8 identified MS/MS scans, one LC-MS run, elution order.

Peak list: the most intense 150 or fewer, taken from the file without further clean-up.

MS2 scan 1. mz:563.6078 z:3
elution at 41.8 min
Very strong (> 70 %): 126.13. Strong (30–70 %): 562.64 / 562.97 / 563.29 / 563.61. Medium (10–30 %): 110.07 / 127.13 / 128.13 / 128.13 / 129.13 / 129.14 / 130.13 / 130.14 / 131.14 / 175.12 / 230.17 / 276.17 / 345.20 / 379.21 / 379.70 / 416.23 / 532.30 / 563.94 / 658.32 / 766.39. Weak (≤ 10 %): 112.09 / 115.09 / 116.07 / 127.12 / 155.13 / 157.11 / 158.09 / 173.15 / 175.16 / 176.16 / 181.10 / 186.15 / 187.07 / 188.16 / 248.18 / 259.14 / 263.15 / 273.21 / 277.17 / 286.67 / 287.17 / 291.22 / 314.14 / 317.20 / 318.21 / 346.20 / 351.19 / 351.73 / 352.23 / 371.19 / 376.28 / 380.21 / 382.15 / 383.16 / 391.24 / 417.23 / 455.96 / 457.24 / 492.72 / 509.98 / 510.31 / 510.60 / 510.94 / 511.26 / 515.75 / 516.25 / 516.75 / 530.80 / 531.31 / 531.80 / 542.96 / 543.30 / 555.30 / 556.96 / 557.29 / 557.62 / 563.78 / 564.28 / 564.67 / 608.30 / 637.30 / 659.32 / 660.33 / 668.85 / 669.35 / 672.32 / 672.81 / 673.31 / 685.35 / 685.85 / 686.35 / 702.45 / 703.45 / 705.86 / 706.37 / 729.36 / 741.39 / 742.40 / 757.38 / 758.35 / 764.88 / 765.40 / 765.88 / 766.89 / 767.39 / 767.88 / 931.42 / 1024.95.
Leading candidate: [TMT6plex]-DPTDASDAN[Deamidated]RPSGR 98%
Theoretical neutral mass: 1687.7964 Da
Matched intensity: 51%
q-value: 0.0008
Observed mass: 1687.802 Da
Assigned peaks: 112.09: imm. R-NH3, 126.13: reporter ion, 127.12: reporter ion, 127.13: reporter ion, 128.13: reporter ion, 128.13: reporter ion, 129.13: reporter ion, 129.14: reporter ion, 130.13: reporter ion, 130.14: reporter ion, 131.14: reporter ion, 157.11: y1-H2O, 158.09: y1-NH3, 175.12: y1, 230.17: whole tag, 286.67: y5^2, 287.17: y5^2 13C, 314.14: internal-PTD, 317.20: a1, 318.21: a1 13C, 345.20: b1, 346.20: b1 13C, 371.19: y7-NH3^2, 379.70: y7^2, 416.23: y4, 417.23: y4 13C, 543.30: b3, 555.30: y5-NH3, 563.61: p^3, 637.30: b10^2, 658.32: b4, 659.32: b4 13C, 660.33: b4 13C2, 672.81: y13^2, 673.31: y13^2 13C, 729.36: b5, 931.42: b7

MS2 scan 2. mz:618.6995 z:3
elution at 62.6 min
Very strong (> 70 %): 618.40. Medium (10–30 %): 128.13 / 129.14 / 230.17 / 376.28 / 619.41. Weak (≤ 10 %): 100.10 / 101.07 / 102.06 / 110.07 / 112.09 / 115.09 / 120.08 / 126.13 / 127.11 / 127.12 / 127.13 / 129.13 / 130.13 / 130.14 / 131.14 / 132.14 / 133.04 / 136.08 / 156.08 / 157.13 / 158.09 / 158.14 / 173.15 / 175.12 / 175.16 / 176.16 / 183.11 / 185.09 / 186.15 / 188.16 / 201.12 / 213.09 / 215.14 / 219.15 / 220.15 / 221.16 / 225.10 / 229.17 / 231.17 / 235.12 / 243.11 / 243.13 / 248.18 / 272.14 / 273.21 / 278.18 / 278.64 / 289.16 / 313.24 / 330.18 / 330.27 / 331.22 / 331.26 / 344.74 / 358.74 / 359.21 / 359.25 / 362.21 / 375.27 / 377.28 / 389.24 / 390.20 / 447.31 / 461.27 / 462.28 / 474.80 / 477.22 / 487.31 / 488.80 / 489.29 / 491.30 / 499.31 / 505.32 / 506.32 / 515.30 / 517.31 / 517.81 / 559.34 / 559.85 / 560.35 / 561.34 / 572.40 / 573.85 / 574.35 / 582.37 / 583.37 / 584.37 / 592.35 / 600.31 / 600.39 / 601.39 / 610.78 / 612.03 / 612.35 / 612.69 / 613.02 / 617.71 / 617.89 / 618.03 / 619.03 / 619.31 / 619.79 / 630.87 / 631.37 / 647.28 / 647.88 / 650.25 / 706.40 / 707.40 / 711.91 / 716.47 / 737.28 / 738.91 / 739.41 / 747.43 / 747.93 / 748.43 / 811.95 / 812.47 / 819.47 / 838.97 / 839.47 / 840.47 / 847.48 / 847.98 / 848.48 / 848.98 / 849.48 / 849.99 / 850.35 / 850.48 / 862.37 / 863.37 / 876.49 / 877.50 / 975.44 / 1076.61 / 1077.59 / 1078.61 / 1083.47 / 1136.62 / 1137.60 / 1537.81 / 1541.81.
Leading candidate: [TMT6plex]-EK[TMT6plex]PYGLNSEK[TMT6plex] via the M+2 peak 99%
Theoretical neutral mass: 1851.0710 Da
Matched intensity: 42%
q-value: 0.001
Observed mass: 1853.077 Da (M+2 peak)
Assigned peaks: 102.06: imm. E, 126.13: reporter ion, 127.12: reporter ion, 127.13: reporter ion, 128.13: reporter ion, 129.13: reporter ion, 129.14: reporter ion, 130.13: reporter ion, 130.14: reporter ion, 131.14: reporter ion, 132.14: reporter ion 13C, 136.08: imm. Y, 230.17: whole tag, 231.17: whole tag 13C, 331.22: a1, 358.74: b2^2, 359.21: b1, 359.25: y1-NH3, 376.28: y1, 377.28: y1 13C, 487.31: y2-H2O, 488.80: b4^2, 505.32: y2, 506.32: y2 13C, 517.31: b5^2, 517.81: b5^2 13C, 573.85: b6^2, 574.35: b6^2 13C, 592.35: y3, 612.03: p-H2O^3, 612.35: p-NH3^3, 612.69: p-NH3^3 13C, 613.02: p-NH3^3 13C2, 618.03: p^3, 630.87: b7^2, 631.37: b7^2 13C, 706.40: y4, 707.40: y4 13C, 716.47: b2, 738.91: b9^2, 739.41: b9^2 13C, 747.43: y9^2, 747.93: y9^2 13C, 819.47: y5, 876.49: y6, 877.50: y6 13C, 1136.62: y8

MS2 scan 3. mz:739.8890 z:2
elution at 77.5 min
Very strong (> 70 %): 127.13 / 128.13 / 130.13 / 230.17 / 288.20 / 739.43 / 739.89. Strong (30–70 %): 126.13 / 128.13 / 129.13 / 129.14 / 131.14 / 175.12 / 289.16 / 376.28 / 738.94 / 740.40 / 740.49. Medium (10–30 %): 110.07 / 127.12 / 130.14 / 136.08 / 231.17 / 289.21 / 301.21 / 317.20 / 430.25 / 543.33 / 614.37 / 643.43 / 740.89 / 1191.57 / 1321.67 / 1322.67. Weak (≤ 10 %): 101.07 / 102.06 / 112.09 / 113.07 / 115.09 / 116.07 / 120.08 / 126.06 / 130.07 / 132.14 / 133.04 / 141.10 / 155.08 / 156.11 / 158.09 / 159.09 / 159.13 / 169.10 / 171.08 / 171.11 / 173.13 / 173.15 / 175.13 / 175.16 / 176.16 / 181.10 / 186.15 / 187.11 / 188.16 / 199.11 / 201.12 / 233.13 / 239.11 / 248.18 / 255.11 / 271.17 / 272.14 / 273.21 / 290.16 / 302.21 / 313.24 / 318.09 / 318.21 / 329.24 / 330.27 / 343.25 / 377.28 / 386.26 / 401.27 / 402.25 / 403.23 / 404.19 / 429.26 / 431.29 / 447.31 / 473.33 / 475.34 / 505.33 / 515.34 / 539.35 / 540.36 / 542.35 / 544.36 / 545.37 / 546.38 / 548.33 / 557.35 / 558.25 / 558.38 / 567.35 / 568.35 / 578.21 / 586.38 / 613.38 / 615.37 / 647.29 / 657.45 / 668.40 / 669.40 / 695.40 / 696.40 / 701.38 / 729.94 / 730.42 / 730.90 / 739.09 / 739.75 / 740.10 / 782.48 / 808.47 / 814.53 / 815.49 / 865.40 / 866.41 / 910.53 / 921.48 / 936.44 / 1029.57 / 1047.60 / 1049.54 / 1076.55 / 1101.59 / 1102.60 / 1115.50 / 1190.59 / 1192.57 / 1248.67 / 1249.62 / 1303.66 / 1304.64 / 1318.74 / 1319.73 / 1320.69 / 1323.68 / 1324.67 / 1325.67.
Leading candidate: [TMT6plex]-AQ[Deamidated]LAPYSDDLR 99%
Theoretical neutral mass: 1477.7616 Da
Matched intensity: 61%
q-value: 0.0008
Observed mass: 1477.763 Da
Assigned peaks: 112.09: imm. R-NH3, 126.13: reporter ion, 127.12: reporter ion, 127.13: reporter ion, 128.13: reporter ion, 128.13: reporter ion, 129.13: reporter ion, 129.14: reporter ion, 130.13: reporter ion, 130.14: reporter ion, 131.14: reporter ion, 132.14: reporter ion 13C, 136.08: imm. Y, 158.09: y1-NH3, 175.12: y1, 230.17: whole tag, 231.17: whole tag 13C, 271.17: y2-NH3, 273.21: a1, 288.20: y2, 289.21: y2 13C, 301.21: b1, 302.21: b1 13C, 318.09: internal-SDD, 402.25: a2, 403.23: y3, 430.25: b2, 515.34: a3, 543.33: b3, 578.21: internal-PYSDD, 614.37: b4, 615.37: b4 13C, 739.89: p^2, 740.40: p^2 13C, 740.89: p^2 13C2, 865.40: y7, 866.41: y7 13C, 936.44: y8, 1049.54: y9, 1076.55: b8, 1191.57: b9, 1192.57: b9 13C

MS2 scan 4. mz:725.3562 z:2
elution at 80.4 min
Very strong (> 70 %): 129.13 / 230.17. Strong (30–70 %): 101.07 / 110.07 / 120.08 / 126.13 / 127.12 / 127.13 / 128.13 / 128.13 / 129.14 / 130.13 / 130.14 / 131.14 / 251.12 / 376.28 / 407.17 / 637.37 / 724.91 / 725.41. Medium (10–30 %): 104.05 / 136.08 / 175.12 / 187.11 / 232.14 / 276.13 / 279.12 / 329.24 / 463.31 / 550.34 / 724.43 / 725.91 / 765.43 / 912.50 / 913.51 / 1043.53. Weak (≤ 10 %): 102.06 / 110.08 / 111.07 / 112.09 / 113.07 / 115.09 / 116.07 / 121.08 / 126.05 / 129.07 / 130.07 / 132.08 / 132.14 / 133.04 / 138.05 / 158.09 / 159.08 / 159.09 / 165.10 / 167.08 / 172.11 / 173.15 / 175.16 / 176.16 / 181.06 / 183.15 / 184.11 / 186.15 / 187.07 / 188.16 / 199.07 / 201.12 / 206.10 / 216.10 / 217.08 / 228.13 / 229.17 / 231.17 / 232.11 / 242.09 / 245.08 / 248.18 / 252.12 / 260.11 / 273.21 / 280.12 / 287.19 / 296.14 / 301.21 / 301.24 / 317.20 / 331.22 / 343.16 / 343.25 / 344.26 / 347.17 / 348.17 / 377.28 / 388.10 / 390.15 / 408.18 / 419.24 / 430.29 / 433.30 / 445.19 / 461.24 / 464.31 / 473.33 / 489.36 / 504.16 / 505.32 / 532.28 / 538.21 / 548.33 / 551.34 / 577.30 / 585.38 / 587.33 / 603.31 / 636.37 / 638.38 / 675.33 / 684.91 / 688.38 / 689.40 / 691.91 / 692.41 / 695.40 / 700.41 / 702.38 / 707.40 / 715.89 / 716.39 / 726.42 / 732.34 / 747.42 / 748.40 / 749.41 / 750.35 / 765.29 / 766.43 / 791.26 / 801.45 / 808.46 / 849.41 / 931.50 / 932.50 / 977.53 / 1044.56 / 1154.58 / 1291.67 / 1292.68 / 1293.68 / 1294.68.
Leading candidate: MFQMFQSSSK[TMT6plex] 99%
Theoretical neutral mass: 1448.6995 Da
Matched intensity: 63%
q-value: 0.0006
Observed mass: 1448.698 Da
Assigned peaks: 101.07: imm. Q, 104.05: imm. M, 120.08: imm. F, 121.08: imm. F 13C, 126.13: reporter ion, 127.12: reporter ion, 127.13: reporter ion, 128.13: reporter ion, 128.13: reporter ion, 129.13: reporter ion, 129.14: reporter ion, 130.13: reporter ion, 130.14: reporter ion, 131.14: reporter ion, 132.14: reporter ion 13C, 230.17: whole tag, 231.17: whole tag 13C, 251.12: a2, 252.12: a2 13C, 279.12: b2, 280.12: b2 13C, 376.28: y1, 377.28: y1 13C, 390.15: b3-NH3, 407.17: b3, 408.18: b3 13C, 463.31: y2, 464.31: y2 13C, 538.21: b4, 550.34: y3, 551.34: y3 13C, 577.30: y8-H2O^2, 637.37: y4, 638.38: y4 13C, 747.42: y5-H2O, 748.40: y5-NH3, 749.41: y5-NH3 13C, 765.43: y5, 766.43: y5 13C, 912.50: y6, 913.51: y6 13C, 1043.53: y7, 1154.58: y8-NH3

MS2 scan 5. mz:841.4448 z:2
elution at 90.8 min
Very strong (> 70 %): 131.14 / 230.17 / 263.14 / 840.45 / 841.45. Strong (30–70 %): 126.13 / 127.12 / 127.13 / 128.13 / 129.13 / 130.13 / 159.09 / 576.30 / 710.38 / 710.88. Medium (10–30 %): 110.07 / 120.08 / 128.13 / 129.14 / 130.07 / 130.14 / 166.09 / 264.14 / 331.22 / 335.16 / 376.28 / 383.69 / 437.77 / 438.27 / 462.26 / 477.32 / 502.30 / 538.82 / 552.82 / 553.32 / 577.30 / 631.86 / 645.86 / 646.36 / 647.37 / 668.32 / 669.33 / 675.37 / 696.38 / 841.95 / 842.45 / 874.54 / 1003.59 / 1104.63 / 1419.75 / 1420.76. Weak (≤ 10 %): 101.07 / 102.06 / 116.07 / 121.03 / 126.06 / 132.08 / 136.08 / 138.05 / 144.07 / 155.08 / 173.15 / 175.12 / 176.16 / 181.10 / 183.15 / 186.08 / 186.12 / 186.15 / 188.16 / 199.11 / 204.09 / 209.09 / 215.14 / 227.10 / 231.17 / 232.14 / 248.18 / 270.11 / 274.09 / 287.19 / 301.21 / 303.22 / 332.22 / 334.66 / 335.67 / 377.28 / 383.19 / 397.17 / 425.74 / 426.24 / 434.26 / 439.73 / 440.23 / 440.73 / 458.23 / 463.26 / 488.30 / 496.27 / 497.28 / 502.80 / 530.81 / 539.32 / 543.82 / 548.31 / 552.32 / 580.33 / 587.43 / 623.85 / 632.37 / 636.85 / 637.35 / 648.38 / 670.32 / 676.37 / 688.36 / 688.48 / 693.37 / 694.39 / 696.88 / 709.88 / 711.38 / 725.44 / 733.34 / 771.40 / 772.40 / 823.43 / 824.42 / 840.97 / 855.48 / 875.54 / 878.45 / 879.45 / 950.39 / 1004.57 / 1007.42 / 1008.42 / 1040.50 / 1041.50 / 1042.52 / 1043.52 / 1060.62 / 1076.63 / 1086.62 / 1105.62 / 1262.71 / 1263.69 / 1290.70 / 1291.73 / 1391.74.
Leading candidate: [TMT6plex]-K[TMT6plex]TADETWEPF 99%
Theoretical neutral mass: 1680.8765 Da
Matched intensity: 56%
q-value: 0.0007
Observed mass: 1680.875 Da
Assigned peaks: 102.06: imm. E, 120.08: imm. F, 126.13: reporter ion, 127.12: reporter ion, 127.13: reporter ion, 128.13: reporter ion, 128.13: reporter ion, 129.13: reporter ion, 129.14: reporter ion, 130.13: reporter ion, 130.14: reporter ion, 131.14: reporter ion, 159.09: imm. W, 166.09: y1, 230.17: whole tag, 231.17: whole tag 13C, 263.14: y2, 264.14: y2 13C, 502.30: b5^2, 502.80: b5^2 13C, 543.82: b6-H2O^2, 552.82: b6^2, 553.32: b6^2 13C, 587.43: b1, 636.85: b7-H2O^2, 637.35: b7-H2O^2 13C, 645.86: b7^2, 646.36: b7^2 13C, 688.48: b2, 710.38: b8^2, 710.88: b8^2 13C, 711.38: b8^2 13C2, 841.45: p^2, 841.95: p^2 13C, 842.45: p^2 13C2, 874.54: b4, 875.54: b4 13C, 1003.59: b5, 1076.63: a6, 1086.62: b6-H2O, 1104.63: b6, 1105.62: b6 13C, 1262.71: a7, 1290.70: b7, 1419.75: b8, 1420.76: b8 13C

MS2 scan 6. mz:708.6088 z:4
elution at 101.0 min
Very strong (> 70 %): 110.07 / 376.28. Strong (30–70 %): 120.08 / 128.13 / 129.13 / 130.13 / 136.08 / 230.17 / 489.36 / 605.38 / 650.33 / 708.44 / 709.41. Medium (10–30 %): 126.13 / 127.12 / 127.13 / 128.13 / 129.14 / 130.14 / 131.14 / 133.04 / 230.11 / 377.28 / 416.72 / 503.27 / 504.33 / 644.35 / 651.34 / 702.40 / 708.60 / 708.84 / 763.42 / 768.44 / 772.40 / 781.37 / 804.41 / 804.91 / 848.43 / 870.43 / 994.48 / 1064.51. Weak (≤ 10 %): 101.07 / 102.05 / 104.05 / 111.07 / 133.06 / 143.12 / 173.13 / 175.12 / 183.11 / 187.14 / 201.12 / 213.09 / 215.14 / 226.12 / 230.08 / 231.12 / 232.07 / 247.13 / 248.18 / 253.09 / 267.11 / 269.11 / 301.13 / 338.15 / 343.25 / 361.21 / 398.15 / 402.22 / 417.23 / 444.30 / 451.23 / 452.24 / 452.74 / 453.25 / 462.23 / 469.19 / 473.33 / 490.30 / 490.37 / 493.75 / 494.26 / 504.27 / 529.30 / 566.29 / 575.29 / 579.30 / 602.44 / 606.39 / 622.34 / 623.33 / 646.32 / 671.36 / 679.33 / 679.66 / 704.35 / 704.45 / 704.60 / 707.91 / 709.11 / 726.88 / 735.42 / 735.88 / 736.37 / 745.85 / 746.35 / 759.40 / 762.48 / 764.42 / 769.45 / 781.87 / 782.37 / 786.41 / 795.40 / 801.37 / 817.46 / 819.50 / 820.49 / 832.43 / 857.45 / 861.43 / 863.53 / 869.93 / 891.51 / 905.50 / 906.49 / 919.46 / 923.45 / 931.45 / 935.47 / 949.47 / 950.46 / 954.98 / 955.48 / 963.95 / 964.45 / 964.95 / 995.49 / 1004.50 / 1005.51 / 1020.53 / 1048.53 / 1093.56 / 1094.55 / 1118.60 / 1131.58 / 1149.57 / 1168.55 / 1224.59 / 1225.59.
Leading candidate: [TMT6plex]-GDTFIC[Carbamidomethyl]AVMHEALHN[Deamidated]HYTQK[TMT6plex] 98%
Theoretical neutral mass: 2830.3937 Da
Matched intensity: 66%
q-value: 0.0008
Observed mass: 2830.406 Da
Assigned peaks: 101.07: imm. Q, 102.05: imm. E, 104.05: imm. M, 110.07: imm. H, 111.07: imm. H 13C, 120.08: imm. F, 126.13: reporter ion, 127.12: reporter ion, 127.13: reporter ion, 128.13: reporter ion, 128.13: reporter ion, 129.13: reporter ion, 129.14: reporter ion, 130.13: reporter ion, 130.14: reporter ion, 131.14: reporter ion, 133.04: imm. C(cam), 136.08: imm. Y, 230.11: internal-TQ, 230.17: whole tag, 231.12: internal-VM, 232.07: internal-C[Carbamidomethyl]A, 253.09: internal-HN[Deamidated], 267.11: internal-HE, 269.11: internal-MH, 301.13: internal-HY, 338.15: internal-HEA, 376.28: y1, 377.28: y1 13C, 398.15: internal-MHE, 402.22: b2, 451.23: internal-HEAL, 453.25: y5^2, 469.19: internal-MHEA, 503.27: b3, 504.27: b3 13C, 504.33: y2, 579.30: y7^2, 605.38: y3, 606.39: y3 13C, 622.34: a4, 650.33: b4, 651.34: b4 13C, 671.36: y9^2, 704.35: p-NH3^4, 704.60: p-NH3^4 13C, 708.60: p^4, 726.88: y10-H2O^2, 735.42: a5, 735.88: y10^2, 745.85: b11^2, 746.35: b11^2 13C, 763.42: b5, 764.42: b5 13C, 768.44: y4, 769.45: y4 13C, 781.37: b12^2, 781.87: b12^2 13C, 782.37: b12^2 13C2, 795.40: y11-H2O^2, 804.41: y11^2, 869.93: y12^2, 870.43: y12^2 13C, 905.50: y5, 919.46: y13^2, 923.45: b6, 954.98: y14^2, 955.48: y14^2 13C, 963.95: b15^2, 964.45: b15^2 13C, 964.95: b15^2 13C2, 994.48: b7, 995.49: b7 13C, 1020.53: y6, 1093.56: b8, 1224.59: b9, 1225.59: b9 13C

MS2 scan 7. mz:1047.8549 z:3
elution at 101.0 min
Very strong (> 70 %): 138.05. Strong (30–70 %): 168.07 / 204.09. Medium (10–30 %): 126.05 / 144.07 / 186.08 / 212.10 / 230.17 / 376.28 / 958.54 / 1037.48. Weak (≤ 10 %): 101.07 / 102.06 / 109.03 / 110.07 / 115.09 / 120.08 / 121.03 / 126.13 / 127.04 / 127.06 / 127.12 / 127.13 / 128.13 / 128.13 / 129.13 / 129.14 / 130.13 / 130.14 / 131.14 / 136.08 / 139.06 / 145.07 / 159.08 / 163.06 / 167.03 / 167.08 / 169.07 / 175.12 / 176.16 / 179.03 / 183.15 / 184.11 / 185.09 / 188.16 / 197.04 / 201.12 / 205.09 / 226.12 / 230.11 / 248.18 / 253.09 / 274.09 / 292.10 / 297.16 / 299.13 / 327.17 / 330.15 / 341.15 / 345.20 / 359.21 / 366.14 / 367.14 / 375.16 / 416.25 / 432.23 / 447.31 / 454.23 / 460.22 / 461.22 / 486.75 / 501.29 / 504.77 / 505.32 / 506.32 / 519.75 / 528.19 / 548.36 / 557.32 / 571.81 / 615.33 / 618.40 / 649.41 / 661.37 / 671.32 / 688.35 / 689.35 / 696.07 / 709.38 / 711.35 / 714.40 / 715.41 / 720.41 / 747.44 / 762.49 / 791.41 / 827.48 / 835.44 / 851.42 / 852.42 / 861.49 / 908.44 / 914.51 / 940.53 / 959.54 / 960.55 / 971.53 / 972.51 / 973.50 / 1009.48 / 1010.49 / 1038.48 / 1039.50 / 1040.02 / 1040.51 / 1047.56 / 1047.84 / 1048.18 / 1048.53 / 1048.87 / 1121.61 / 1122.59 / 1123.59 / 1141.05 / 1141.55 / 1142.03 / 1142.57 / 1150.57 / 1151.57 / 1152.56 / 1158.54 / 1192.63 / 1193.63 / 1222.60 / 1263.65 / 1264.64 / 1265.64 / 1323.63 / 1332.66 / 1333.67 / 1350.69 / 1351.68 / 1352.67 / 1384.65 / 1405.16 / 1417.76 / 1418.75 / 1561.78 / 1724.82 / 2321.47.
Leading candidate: [TMT6plex]-N[Deamidated]GVNVISGPIFDYDYDGLHDTQDK[TMT6plex] 90%
Theoretical neutral mass: 3140.5344 Da
Matched intensity: 20%
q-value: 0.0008
Observed mass: 3140.543 Da
Assigned peaks: 101.07: imm. Q, 110.07: imm. H, 120.08: imm. F, 126.13: reporter ion, 127.12: reporter ion, 127.13: reporter ion, 128.13: reporter ion, 128.13: reporter ion, 129.13: reporter ion, 129.14: reporter ion, 130.13: reporter ion, 130.14: reporter ion, 131.14: reporter ion, 136.08: imm. Y, 230.17: whole tag, 345.20: b1, 376.28: y1, 486.75: y6^2, 501.29: b3, 571.81: y8^2, 615.33: b4, 714.40: b5, 715.41: b5 13C, 720.41: y4, 827.48: b6, 835.44: y5, 914.51: b7, 971.53: b8, 1037.48: y15^2

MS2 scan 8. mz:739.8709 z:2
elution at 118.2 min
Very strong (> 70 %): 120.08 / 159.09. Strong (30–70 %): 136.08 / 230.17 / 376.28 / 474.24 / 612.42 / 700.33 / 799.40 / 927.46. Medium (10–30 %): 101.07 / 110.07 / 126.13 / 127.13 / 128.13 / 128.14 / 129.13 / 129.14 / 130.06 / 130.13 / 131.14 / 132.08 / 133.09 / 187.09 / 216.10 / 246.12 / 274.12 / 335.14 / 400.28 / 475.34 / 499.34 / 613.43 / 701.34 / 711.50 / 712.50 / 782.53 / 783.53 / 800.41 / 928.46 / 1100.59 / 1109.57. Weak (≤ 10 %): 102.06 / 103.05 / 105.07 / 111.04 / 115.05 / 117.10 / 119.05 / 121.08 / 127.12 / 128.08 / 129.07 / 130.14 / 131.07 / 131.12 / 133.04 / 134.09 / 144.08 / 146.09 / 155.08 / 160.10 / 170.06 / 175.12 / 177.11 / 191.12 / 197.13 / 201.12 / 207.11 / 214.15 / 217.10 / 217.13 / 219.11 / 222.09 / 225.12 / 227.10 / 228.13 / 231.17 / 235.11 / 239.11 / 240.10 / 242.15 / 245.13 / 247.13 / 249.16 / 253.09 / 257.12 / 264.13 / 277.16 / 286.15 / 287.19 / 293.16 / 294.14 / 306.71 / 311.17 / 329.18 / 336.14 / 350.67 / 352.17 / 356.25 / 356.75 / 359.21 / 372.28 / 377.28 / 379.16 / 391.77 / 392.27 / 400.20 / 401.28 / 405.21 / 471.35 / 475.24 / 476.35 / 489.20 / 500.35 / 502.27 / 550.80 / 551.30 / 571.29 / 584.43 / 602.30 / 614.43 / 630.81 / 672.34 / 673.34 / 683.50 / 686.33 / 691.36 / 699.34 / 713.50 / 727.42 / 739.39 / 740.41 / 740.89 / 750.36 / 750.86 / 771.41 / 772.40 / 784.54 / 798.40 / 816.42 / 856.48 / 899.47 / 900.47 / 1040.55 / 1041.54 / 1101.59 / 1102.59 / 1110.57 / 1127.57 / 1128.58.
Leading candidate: [TMT6plex]-EDPEVQISWF 99%
Theoretical neutral mass: 1477.7292 Da
Matched intensity: 50%
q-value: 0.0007
Observed mass: 1477.727 Da
Assigned peaks: 101.07: imm. Q, 102.06: imm. E, 120.08: imm. F, 121.08: imm. F 13C, 126.13: reporter ion, 127.12: reporter ion, 127.13: reporter ion, 128.13: reporter ion, 128.14: reporter ion, 129.13: reporter ion, 129.14: reporter ion, 130.13: reporter ion, 130.14: reporter ion, 131.14: reporter ion, 159.09: imm. W, 160.10: imm. W 13C, 230.17: whole tag, 231.17: whole tag 13C, 311.17: internal-QIS-H2O, 329.18: internal-QIS, 352.17: y2, 359.21: b1, 474.24: b2, 475.24: b2 13C, 571.29: b3, 672.34: a4, 673.34: a4 13C, 700.33: b4, 701.34: b4 13C, 771.41: a5, 799.40: b5, 800.41: b5 13C, 899.47: a6, 900.47: a6 13C, 927.46: b6, 928.46: b6 13C, 1040.55: b7, 1109.57: b8-H2O, 1110.57: b8-H2O 13C, 1127.57: b8, 1128.58: b8 13C

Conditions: The sample analysed here came from Canis lupus familiaris. Cerebrospinal fluid proteomes of healthy dogs, dogs with idiopathic epilepsy with or without antiepileptic medication, and dogs with seizures due to structural brain abnormalities were compared. Individual samples were TMT-labelled and multiplexed with a pooled internal standard. The sample: material: cerebrospinal fluid. The peptides result from digestion with trypsin. Spectra from Q Exactive Plus.